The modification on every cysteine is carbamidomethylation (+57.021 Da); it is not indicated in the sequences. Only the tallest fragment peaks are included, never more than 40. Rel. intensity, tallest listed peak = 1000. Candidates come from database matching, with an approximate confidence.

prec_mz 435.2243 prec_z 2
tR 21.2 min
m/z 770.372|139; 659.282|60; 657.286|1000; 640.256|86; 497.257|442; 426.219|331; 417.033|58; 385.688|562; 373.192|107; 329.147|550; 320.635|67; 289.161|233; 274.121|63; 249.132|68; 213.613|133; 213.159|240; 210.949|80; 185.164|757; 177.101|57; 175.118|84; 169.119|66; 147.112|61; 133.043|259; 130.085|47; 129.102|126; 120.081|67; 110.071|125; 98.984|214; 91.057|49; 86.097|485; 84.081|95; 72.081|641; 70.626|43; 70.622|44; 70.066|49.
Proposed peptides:
- VLCAHGGR, probability 99%
Theoretical neutral mass: 868.4338 Da; Mass error: +0.3 ppm; Share of listed intensity explained: 85%; Residues the ladder does not order: none
Peak assignments:
72.081 → imm(V)
86.097 → imm(L/I)
110.071 → imm(H)
133.043 → imm(C(cam))
175.118 → y1
185.164 → a2
213.159 → b2
213.613 → y4^2
249.132 → y5^2
274.121 → int(LC)
289.161 → y3
320.635 → y6-NH3^2
329.147 → y6^2
373.192 → b3
385.688 → y7^2
426.219 → y4
497.257 → y5
640.256 → y6-NH3
657.286 → y6
770.372 → y7

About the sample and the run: Sample from Homo sapiens. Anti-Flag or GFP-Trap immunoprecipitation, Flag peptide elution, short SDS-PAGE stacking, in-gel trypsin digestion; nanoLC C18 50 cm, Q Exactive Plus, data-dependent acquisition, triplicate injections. Recorded for this sample: strain: MiaPaCa-2; material: cell lysate immunoprecipitate; genotype: GFP-NUPR1 overexpression; treatment: control (complete DMEM); time: 24 h; extract: anti-GFP immunoprecipitation (GFP-Trap). Enzyme: trypsin. MS2 spectra: HCD, acquired on Q Exactive Plus.